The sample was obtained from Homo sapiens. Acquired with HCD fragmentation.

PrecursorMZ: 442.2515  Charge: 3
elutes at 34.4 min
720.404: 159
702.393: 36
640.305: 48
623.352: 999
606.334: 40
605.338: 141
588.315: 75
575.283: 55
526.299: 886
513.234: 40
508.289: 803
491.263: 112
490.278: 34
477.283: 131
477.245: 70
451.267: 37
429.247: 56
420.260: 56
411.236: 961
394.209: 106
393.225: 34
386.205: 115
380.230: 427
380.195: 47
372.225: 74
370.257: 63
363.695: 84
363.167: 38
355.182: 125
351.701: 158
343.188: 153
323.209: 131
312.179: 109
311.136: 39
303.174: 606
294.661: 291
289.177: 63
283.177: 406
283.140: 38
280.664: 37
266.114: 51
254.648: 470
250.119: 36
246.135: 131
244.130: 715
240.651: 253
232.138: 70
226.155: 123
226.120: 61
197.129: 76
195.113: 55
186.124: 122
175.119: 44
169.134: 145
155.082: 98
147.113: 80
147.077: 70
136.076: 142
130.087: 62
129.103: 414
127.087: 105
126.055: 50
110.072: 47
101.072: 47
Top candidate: QPKGPPPPPGQPK
Match confidence: firm, 99%
Also possible: none
Modifications: none
Formula: C61H97N17O16
Precursor error: +2.1 ppm
Neutral mass: 1323.733 Da
Residues the ladder does not order: Q1-P2, K3-G4, Q11-P12
Fragment ions:
147.113,y1
372.225,y3
429.247,y4
526.299,y5
623.352,y6
312.179,y6^2
720.404,y7
226.120,b2
411.236,b4
508.289,b5
254.648,b5^2
605.338,b6
303.174,b6^2
702.393,b7
351.701,b7^2
129.103,y1-18
130.087,y1-17
226.155,y2-18
393.225,b4-18
394.209,b4-17
490.278,b5-18
491.263,b5-17
246.135,b5-17^2
588.315,b6-17
294.661,b6-17^2
343.188,b7-17^2
101.072,a1
127.087,int GP-28
155.082,int GP
186.124,int KG
195.113,int PP
283.140,int PGQ
283.177,int PKG
380.195,int PPGQ
380.230,int PKGP
477.245,int PPPGQ
477.283,int PKGPP